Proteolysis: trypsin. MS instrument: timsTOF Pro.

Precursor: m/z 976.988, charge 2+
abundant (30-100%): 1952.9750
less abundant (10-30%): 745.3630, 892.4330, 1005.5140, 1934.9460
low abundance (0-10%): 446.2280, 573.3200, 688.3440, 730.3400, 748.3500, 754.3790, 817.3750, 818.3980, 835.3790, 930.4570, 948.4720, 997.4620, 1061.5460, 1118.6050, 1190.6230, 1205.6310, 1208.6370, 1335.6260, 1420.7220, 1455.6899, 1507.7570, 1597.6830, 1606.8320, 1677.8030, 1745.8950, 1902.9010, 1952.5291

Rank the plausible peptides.
TSSAVSSQSILFGDGNNLR
Est. probability: 0.99
Runners-up: -

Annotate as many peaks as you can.
1952.9750 → prec
745.3630 → y7
1005.5140 → y9
892.4330 → y8
1205.6310 → y11
930.4570 → b10-18
748.3500 → b8
948.4720 → b10
446.2280 → b5
1061.5460 → b11
1118.6050 → y10
573.3200 → y5
730.3400 → b8-18
1507.7570 → y14
1420.7220 → y13
688.3440 → y6
1606.8320 → y15
835.3790 → b9
1208.6370 → b12
754.3790 → y14(2+)
817.3750 → b9-18
1190.6230 → b12-18

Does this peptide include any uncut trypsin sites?
There are none.

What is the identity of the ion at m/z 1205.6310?
The peak at m/z 1205.6310 belongs to y11, i.e. the last 11 residues (SILFGDGNNLR), charge 1+.

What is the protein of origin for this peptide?
EF-hand domain-containing protein (L914_09550, W2N9W7), residues 211 to 229; number of other genes with the same peptide: 1.